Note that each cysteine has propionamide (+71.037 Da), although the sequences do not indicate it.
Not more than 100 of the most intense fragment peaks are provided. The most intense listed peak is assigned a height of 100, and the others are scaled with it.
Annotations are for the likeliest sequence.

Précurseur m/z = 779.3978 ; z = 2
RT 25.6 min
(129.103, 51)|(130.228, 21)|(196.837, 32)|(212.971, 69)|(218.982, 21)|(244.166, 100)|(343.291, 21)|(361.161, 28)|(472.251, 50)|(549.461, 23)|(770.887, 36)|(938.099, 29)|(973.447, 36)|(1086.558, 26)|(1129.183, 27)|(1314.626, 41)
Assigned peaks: 129.103 y1-H2O; 244.166 y2; 472.251 y5; 770.887 precursor-NH3 2+; 973.447 b10; 1086.558 b11; 1314.626 b14
Best hit: KGASDANTDLIGGNPK 0.60

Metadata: Organism of origin: Bos taurus. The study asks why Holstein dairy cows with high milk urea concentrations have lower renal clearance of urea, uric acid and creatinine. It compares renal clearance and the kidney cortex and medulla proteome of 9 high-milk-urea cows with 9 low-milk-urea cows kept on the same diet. enzyme=trypsin. For these measurements the instrument was Q Exactive HF.